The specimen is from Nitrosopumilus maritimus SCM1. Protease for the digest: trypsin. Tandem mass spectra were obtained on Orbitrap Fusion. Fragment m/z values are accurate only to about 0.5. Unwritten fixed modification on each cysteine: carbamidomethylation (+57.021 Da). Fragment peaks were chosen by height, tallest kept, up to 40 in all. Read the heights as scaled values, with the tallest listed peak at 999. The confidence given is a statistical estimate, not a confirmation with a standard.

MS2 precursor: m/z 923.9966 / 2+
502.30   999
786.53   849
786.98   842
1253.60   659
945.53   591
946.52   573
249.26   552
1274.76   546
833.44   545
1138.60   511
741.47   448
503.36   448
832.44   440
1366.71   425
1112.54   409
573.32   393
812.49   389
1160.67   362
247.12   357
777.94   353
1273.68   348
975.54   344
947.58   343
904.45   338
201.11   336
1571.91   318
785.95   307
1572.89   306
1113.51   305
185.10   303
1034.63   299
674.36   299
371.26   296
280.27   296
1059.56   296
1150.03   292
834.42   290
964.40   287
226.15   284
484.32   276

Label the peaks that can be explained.
* 502.30 = y4
* 573.32 = y5 +A
* 674.36 = y6 +T
* 832.44 = y8 +SA
* 945.53 = y9 +L
* 1273.68 = y12 +NTI
* 785.95 = y15^2+ +PSI
* 1274.76 = b12
* 1571.91 = b15 +APE
* 484.32 = y4-H2O
* 249.26 = a2
* 503.36 = y4 isotope
* 1572.89 = b15 isotope

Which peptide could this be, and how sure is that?
IYPSINTILSATAPEEK [99%]

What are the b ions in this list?
b12 and b15.

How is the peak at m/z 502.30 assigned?
m/z: 502.30 | Ion: y4 | Description: the last 4 residues (PEEK), charge 1+